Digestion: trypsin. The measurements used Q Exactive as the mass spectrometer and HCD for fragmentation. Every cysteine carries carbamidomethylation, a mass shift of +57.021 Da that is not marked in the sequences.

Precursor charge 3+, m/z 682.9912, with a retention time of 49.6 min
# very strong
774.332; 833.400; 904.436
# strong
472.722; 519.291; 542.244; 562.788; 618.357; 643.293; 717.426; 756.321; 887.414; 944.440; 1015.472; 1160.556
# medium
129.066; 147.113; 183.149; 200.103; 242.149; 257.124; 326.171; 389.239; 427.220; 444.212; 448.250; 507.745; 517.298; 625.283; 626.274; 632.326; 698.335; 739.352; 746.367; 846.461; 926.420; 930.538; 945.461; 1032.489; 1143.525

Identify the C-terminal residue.
Lysine, K.

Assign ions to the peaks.
* 147.113 = y1
* 389.239 = y3
* 517.298 = y4
* 632.326 = y5
* 746.367 = y6
* 833.400 = y7
* 904.436 = y8
* 1032.489 = y9
* 1160.556 = y11
* 326.171 = b3
* 427.220 = b4
* 542.244 = b5
* 643.293 = b6
* 774.332 = b7
* 887.414 = b8
* 944.440 = b9
* 1015.472 = b10
* 1143.525 = b11
* 444.212 = y8-NH3 2+
* 507.745 = y9-H2O 2+
* 625.283 = b6-H2O
* 756.321 = b7-H2O
* 926.420 = b9-H2O
* 183.149 = a2
* 129.066 = int(GA)
* 200.103 = int(AQ)
* 242.149 = int(QL)
* 257.124 = int(GAQ)

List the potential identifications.
PLDTDTMIGAQASNDQLEK
Est. probability: 99%

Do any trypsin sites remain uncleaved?
No missed cleavages.